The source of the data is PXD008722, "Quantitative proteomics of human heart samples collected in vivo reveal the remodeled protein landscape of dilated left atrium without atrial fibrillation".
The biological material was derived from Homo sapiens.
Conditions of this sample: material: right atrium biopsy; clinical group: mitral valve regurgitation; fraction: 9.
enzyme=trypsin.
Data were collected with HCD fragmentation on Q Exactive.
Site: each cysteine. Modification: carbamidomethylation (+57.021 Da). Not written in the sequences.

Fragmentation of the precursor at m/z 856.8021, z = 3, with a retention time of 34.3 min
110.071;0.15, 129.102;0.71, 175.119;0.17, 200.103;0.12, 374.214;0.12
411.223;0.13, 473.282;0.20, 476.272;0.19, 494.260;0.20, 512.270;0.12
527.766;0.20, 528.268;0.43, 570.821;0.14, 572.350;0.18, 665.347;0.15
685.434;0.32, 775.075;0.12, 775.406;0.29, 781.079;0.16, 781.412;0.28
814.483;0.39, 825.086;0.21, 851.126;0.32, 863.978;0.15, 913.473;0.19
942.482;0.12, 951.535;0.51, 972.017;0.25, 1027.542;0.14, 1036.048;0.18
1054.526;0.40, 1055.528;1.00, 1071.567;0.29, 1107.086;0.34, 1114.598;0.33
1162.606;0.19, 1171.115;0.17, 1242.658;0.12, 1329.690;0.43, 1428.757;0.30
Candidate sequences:
1. KVQAAQSEAKVVSQYHELVVQAR [99%]
Formula: C112H186N34O35; Calculated monoisotopic mass: 2567.3820 Da; Error: +1.0 ppm; Matched intensity: 63%; Backbone bonds with an ion: 18 of 22; Protein match: MICOS complex subunit MIC60 (IMMT, Q16891); Protein positions: 344-366; Residues the ladder does not order: K1-V2, S7-E8, K10-V11, Q21-A22
Labelled peaks:
m/z 175.119: y1
m/z 374.214: y3
m/z 473.282: y4
m/z 572.350: y5
m/z 685.434: y6
m/z 814.483: y7
m/z 951.535: y8
m/z 476.272: y8^2
m/z 1114.598: y9
m/z 1242.658: y10
m/z 1329.690: y11
m/z 665.347: y11^2
m/z 1428.757: y12
m/z 863.978: y15^2
m/z 972.017: y17^2
m/z 1036.048: y18^2
m/z 1071.567: y19^2
m/z 1107.086: y20^2
m/z 1171.115: y21^2
m/z 781.079: y21^3
m/z 913.473: b9
m/z 570.821: b11^2
m/z 942.482: b17^2
m/z 1027.542: y18-NH3^2
m/z 1162.606: y21-NH3^2
m/z 851.126: parent-NH3^3
m/z 200.103: internal QA
m/z 110.071: H immonium
m/z 781.412: y21^3 M+1